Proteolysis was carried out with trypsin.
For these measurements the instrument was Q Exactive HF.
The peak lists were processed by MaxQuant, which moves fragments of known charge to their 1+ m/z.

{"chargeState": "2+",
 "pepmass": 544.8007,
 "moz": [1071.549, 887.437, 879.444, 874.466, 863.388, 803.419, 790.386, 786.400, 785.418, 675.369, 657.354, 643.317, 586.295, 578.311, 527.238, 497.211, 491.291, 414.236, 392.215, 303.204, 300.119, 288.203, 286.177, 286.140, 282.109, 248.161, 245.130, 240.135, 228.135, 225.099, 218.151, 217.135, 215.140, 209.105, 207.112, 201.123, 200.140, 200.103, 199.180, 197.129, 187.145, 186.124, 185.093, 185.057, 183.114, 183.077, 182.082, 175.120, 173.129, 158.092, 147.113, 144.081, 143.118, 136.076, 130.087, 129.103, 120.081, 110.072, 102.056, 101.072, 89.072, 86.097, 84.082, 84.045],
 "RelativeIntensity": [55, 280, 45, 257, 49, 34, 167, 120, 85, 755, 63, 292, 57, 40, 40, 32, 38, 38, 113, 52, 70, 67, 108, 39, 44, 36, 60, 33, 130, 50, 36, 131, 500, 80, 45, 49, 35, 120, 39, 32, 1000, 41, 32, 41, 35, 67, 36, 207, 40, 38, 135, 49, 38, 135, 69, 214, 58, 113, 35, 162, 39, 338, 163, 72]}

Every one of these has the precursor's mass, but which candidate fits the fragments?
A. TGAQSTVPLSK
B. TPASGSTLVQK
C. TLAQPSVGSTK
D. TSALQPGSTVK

C - TLAQPSVGSTK. b and y ions with a match: 1 for A, 1 for B, 9 for C and 2 for D.

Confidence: very high, 99%
Labelled peaks: 147.113 -> y1 +K | 248.161 -> y2 +T | 392.215 -> y4 +GS | 578.311 -> y6 +SV | 675.369 -> y7 +P | 874.466 -> y9 +AQ | 215.140 -> b2 +TL | 286.177 -> b3 +A | 414.236 -> b4 +Q | 129.103 -> y1-H2O | 130.087 -> y1-NH3 | 657.354 -> y7-H2O | 785.418 -> y8-H2O | 786.400 -> y8-NH3 | 197.129 -> b2-H2O | 187.145 -> a2 | 185.093 -> int PS | 200.103 -> int AQ | 84.045 -> imm Q-NH3 | 84.082 -> imm K-NH3 | 86.097 -> imm L/I | 101.072 -> imm Q